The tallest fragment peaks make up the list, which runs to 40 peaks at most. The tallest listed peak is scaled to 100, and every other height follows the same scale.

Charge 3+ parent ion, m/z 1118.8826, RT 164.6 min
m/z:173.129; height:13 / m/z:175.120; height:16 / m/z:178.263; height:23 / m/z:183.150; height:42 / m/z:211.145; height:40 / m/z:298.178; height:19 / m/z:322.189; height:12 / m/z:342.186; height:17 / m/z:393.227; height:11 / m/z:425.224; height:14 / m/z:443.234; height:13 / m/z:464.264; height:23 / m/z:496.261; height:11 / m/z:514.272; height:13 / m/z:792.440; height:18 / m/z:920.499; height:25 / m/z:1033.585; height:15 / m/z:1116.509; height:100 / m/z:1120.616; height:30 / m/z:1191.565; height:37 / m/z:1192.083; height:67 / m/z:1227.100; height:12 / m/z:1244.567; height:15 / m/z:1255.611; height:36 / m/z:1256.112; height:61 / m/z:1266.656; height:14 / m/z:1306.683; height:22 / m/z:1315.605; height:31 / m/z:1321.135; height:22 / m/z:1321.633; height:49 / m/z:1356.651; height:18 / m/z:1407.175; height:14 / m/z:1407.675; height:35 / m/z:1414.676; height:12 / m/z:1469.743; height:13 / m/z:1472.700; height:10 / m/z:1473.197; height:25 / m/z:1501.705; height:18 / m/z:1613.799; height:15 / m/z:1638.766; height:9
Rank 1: SLPIMTAMGAPVIFDATHSVAQPGGQGESSGGQR
ID confidence: highly likely, 90%
Other possibilities: none
Molecular formula: C142H228N42O48S2
Calculated mass: 3353.6133 Da
Taxon: Rhizobium etli
Neutral mass: 3353.626 Da
Order not shown by the fragments: S1-P3, A10-T17, P23-Q33
Annotation:
m/z:173.129; height:13; ion:a2 / m/z:175.120; height:16; ion:y1 / m/z:178.263; height:23; ion:? / m/z:183.150; height:42; ion:? / m/z:211.145; height:40; ion:? / m/z:298.178; height:19; ion:b3 / m/z:322.189; height:12; ion:? / m/z:342.186; height:17; ion:int PIM / m/z:393.227; height:11; ion:? / m/z:425.224; height:14; ion:? / m/z:443.234; height:13; ion:int PIMT / m/z:464.264; height:23; ion:? / m/z:496.261; height:11; ion:? / m/z:514.272; height:13; ion:int PIMTA / m/z:792.440; height:18; ion:? / m/z:920.499; height:25; ion:? / m/z:1033.585; height:15; ion:? / m/z:1116.509; height:100; ion:y12 / m/z:1120.616; height:30; ion:? / m/z:1191.565; height:37; ion:? / m/z:1192.083; height:67; ion:? / m/z:1227.100; height:12; ion:y25++ / m/z:1244.567; height:15; ion:y13 / m/z:1255.611; height:36; ion:y26++ / m/z:1256.112; height:61; ion:y26++ isotope / m/z:1266.656; height:14; ion:? / m/z:1306.683; height:22; ion:? / m/z:1315.605; height:31; ion:y14 / m/z:1321.135; height:22; ion:y27++ / m/z:1321.633; height:49; ion:y27++ isotope / m/z:1356.651; height:18; ion:y28++ / m/z:1407.175; height:14; ion:y29++ / m/z:1407.675; height:35; ion:y29++ isotope / m/z:1414.676; height:12; ion:y15 / m/z:1469.743; height:13; ion:? / m/z:1472.700; height:10; ion:y30++ / m/z:1473.197; height:25; ion:y30++ isotope / m/z:1501.705; height:18; ion:y16 / m/z:1613.799; height:15; ion:? / m/z:1638.766; height:9; ion:y17

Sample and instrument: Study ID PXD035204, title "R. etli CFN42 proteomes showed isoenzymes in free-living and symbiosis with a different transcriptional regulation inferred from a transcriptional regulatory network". Sample species: Rhizobium etli CFN 42. Sample conditions: strain: CFN42; material: bacteroids from root nodules; setting: symbiosis with Phaseolus vulgaris; time: 18 days post-inoculation. The enzyme used for digestion was trypsin. Which instrument and fragmentation? LTQ and HCD.